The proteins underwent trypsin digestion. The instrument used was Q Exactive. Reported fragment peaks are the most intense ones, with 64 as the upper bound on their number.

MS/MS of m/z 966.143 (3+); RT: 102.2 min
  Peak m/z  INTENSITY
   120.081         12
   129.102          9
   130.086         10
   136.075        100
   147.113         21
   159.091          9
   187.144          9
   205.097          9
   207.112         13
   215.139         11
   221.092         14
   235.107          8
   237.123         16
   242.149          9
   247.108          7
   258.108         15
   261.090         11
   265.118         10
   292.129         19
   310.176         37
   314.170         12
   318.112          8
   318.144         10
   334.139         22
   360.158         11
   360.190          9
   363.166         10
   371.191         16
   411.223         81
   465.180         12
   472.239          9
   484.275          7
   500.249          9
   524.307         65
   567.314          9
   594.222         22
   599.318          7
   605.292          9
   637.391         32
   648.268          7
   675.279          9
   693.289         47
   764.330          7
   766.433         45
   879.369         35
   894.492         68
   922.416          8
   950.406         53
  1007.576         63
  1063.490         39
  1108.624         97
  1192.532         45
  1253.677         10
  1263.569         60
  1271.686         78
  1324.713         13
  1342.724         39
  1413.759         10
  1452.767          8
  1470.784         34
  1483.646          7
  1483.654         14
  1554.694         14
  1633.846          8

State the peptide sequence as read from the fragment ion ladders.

The precursor appears at m/z 966.143 with charge 3+; its neutral mass is 2895.407 Da.

y ladder, read from the C-terminal end, beginning with water plus a proton (19.018):
y1 147.113: +128.095 = K
y2 310.176: +163.063 = Y
y3 411.223: +101.047 = T
y4 524.307: +113.084 = L/I
y5 637.391: +113.084 = L/I
y6 766.433: +129.042 = E
y7 894.492: +128.059 = Q
y8 1007.576: +113.084 = L/I
y9 1108.624: +101.048 = T
y10 1271.686: +163.062 = Y
y11 1342.724: +71.038 = A
y12 1413.759: +71.035 = A
y13 1470.784: +57.025 = G
y14 1633.846: +163.062 = Y
Difference between MH+ and the last y ion: 1262.57 = a stretch that the mass alone does not identify

The b ladder begins at 1.007 (a proton) and is read from the N-terminus:
b2 205.097: +204.090 = tentatively F + G, order unknown
b3 334.139: +129.042 = E
b4 465.180: +131.041 = M
b5 594.222: +129.042 = E
b6 693.289: +99.067 = V
b7 879.369: +186.080 = W
b8 950.406: +71.037 = A
b9 1063.490: +113.084 = L/I
b10 1192.532: +129.042 = E
b11 1263.569: +71.037 = A
b13 1483.654: +220.085 = tentatively G + Y, order unknown
b14 1554.694: +71.040 = A

Combined: <gap 204.090>EMEVWALEAYGAAYTLQELLTYK. These steps give only the mass of each gap. L is written for L/I.

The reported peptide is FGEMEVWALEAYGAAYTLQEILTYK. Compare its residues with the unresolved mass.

204.090 Da is FG, whose residues add up to 204.090.
The whole peptide comes to 2895.404 Da, against 2895.407 measured.

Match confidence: near certain, 99%
Fragment assignments: 120.081 [imm. F], 129.102 [y1-H2O], 130.086 [y1-NH3], 136.075 [imm. Y], 147.113 [y1], 159.091 [imm. W], 187.144 [internal TL-CO], 205.097 [b2], 207.112 [internal AY-CO], 215.139 [internal TL], 221.092 [internal YG], 235.107 [internal AY], 237.123 [internal YT-CO], 242.149 [internal LQ], 247.108 [internal YT-H2O], 258.108 [internal QE], 261.090 [internal EM], 265.118 [internal YT], 292.129 [internal AYG], 310.176 [y2], 314.170 [internal ALE], 318.112 [internal GEM], 334.139 [b3], 360.158 [internal MEV], 363.166 [internal AYGA], 371.191 [internal LQE], 411.223 [y3], 465.180 [b4], 472.239 [internal TLQE], 484.275 [internal LQEI], 500.249 [internal WALE], 524.307 [y4], 594.222 [b5], 637.391 [y5], 675.279 [b6-H2O], 693.289 [b6], 766.433 [y6], 879.369 [b7], 894.492 [y7], 922.416 [a8], 950.406 [b8], 1007.576 [y8], 1063.490 [b9], 1108.624 [y9], 1192.532 [b10], 1253.677 [y10-H2O], 1263.569 [b11], 1271.686 [y10], 1324.713 [y11-H2O], 1342.724 [y11], 1413.759 [y12], 1452.767 [y13-H2O], 1470.784 [y13], 1483.654 [b13], 1554.694 [b14], 1633.846 [y14]